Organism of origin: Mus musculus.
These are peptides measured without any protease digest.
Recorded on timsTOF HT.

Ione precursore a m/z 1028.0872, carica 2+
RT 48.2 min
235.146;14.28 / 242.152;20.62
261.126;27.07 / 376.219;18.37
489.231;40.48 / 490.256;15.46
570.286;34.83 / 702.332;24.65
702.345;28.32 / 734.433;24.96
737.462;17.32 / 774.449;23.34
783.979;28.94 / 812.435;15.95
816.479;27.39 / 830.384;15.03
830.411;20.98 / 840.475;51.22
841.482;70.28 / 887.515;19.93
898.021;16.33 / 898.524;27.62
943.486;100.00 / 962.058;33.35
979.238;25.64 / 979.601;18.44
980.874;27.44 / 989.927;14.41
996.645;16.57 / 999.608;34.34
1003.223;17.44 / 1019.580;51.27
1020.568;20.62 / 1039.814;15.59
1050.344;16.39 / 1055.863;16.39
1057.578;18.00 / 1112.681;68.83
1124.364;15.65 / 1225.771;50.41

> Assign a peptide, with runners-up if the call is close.
VYIPSRVALILQNVDLQN (99%)

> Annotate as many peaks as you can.
mz,ion
235.146,a2
242.152,internal-LQ
376.219,b3
489.231,y4
570.286,y5-H2O
702.345,y6
734.433,b13 2+
783.979,b14 2+
830.411,y7
840.475,y15 2+
841.482,b15 2+
898.021,b16 2+
898.524,b16 2+ isotope
943.486,y8
962.058,b17 2+
999.608,b9
1019.580,precursor-NH3 2+
1112.681,b10
1225.771,b11

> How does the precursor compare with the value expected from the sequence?
+3.6 ppm, based on a calculated m/z of 1028.0835.

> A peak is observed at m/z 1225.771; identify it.
The ion b11 accounts for m/z 1225.771: the first 11 residues (VYIPSRVALIL), charge 1+.